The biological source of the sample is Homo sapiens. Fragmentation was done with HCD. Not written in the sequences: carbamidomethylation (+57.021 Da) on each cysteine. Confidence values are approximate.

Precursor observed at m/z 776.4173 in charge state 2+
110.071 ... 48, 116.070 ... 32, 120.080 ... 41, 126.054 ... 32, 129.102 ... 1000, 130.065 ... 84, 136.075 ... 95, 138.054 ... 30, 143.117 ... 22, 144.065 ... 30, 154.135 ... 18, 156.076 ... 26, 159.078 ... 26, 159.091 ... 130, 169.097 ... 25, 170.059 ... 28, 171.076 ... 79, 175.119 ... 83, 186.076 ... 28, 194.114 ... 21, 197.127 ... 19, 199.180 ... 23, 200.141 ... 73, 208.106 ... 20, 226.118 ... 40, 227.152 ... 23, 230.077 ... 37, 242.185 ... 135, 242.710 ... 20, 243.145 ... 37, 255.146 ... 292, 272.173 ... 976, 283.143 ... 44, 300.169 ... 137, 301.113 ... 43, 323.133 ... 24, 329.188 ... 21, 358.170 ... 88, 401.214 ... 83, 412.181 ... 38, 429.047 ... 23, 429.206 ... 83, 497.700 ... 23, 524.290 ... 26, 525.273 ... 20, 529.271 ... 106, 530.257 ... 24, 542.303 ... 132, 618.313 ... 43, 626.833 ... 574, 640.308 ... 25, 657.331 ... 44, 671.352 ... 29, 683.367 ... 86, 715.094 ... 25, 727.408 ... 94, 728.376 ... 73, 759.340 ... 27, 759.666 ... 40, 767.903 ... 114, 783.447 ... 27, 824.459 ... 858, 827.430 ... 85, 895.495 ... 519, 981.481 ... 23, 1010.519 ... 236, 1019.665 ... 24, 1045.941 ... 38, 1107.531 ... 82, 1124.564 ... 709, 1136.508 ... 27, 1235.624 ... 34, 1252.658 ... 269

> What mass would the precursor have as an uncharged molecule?
1550.820 Da, calculated as (m/z − 1.00728) × 2.

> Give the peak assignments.
* 175.119 = y1 +R
* 272.173 = y2 +P
* 401.214 = y3 +E
* 529.271 = y4 +Q
* 727.408 = y6 +VV
* 824.459 = y7 +P
* 895.495 = y8 +A
* 1010.519 = y9 +D
* 1124.564 = y10 +N
* 1252.658 = y11 +K
* 626.833 = y11 2+
* 683.367 = y12 2+ +L
* 300.169 = b2 +WL
* 542.303 = b4 +KN
* 657.331 = b5 +D
* 728.376 = b6 +A
* 255.146 = y2-NH3
* 1107.531 = y10-NH3
* 1235.624 = y11-NH3
* 618.313 = y11-NH3 2+
* 524.290 = b4-H2O
* 525.273 = b4-NH3
* 640.308 = b5-NH3
* 767.903 = p-NH3 2+
* 169.097 = int(AP)
* 197.127 = int(PV)
* 230.077 = int(ND)
* 242.185 = int(LK)
* 243.145 = int(KN)
* 301.113 = int(NDA)
* 358.170 = int(KND)
* 429.206 = int(KNDA)
* 159.091 = imm W

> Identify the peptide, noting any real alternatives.
WLKNDAPVVQEPR
Estimated probability: 99%

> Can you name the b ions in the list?
b2, b4, b5 and b6.

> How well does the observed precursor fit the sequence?
m/z (calc) = 776.4175; error = -0.3 ppm.